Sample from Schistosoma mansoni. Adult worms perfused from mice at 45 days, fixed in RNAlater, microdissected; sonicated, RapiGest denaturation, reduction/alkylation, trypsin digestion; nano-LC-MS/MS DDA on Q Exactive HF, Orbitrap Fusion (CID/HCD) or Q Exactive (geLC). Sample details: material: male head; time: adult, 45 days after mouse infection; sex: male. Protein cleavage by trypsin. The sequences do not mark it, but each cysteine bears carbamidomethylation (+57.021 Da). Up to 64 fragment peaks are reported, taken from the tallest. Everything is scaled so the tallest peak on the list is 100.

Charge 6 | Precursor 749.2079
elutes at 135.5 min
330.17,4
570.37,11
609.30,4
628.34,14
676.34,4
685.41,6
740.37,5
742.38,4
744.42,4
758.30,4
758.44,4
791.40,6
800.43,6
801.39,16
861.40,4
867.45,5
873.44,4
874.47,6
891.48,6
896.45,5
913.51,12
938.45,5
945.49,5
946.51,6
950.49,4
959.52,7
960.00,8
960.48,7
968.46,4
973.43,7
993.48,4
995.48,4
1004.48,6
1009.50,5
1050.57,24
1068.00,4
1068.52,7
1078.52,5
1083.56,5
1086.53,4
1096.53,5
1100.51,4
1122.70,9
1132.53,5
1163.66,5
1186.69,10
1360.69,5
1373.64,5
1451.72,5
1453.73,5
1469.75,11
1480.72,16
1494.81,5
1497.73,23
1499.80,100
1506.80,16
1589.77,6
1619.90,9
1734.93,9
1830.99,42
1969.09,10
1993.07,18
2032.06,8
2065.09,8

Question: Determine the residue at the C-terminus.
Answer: K = lysine.

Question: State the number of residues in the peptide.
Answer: Number of residues: 40.

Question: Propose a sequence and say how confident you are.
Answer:
#1 TDLAVTHEAASYNPNHITAQQYFSPNINTQIHLDDIGRPK	secure

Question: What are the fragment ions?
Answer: b3 330.17; y5 570.37; y6 685.41; y7 800.43; b16++ 861.40; y8 913.51; b9 938.45; y17-H2O++ 950.49; y17++ 959.52; b18++ 968.46; b27+++ 995.48; b10 1009.50; y9 1050.57; b20++ 1068.00; b11-H2O 1078.52; b11 1096.53; y10 1163.66; b13 1373.64; y25++ 1453.73; y13 1506.80; y14 1619.90; y16 1830.99; y18 2065.09